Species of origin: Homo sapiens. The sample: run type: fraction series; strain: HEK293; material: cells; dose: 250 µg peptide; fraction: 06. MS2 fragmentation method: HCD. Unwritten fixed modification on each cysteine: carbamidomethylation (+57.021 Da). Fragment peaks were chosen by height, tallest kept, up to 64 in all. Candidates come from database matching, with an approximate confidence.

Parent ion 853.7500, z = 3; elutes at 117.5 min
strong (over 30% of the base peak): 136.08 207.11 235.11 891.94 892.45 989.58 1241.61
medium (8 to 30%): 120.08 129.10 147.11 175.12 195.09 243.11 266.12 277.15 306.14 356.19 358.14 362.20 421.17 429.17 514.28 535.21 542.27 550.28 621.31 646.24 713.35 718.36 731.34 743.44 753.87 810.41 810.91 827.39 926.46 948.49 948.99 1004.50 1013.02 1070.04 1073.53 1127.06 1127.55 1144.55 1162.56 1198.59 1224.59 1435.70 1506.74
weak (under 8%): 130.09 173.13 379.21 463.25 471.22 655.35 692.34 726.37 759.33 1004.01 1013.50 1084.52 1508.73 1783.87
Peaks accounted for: 147.11 = y1 | 362.20 = y3 | 463.25 = y4 | 550.28 = y5 | 713.35 = y6 | 827.39 = y7 | 926.46 = y8 | 1073.53 = y9 | 1241.61 = y11 | 621.31 = y11++ | 1435.70 = y13 | 718.36 = y13++ | 1506.74 = y14 | 753.87 = y14++ | 810.41 = y15++ | 891.94 = y16++ | 948.49 = y17++ | 1127.06 = y20++ | 1162.56 = y21++ | 235.11 = b2 | 306.14 = b3 | 421.17 = b4 | 535.21 = b5 | 129.10 = y1-H2O | 130.09 = y1-NH3 | 1127.55 = y10-NH3 | 1224.59 = y11-NH3 | 1004.01 = y18-NH3++ | 646.24 = b6-NH3 | 759.33 = b7-NH3 | 207.11 = a2 | 195.09 = int GH | 243.11 = int NQ | 266.12 = int AGH | 277.15 = int IY | 356.19 = int NQI | 358.14 = int DNQ | 379.21 = int IAGH | 429.17 = int ADNQ | 471.22 = int DNQI | 692.34 = int PAFVNY | 120.08 = Imm-F | 136.08 = Imm-Y | 810.91 = y15++ 13C | 892.45 = y16++ 13C | 948.99 = y17++ 13C
Proposed peptide: YAADNQIYIAGHPAFVNYSTSQK via the M+1 peak 90%
Explained intensity: 82% | Cleavages seen: 18 of 22 | Protein: Heterogeneous nuclear ribonucleoprotein L (HNRNPL, P14866) | Organism: Homo sapiens | Observed mass: 2558.228 Da (M+1 peak)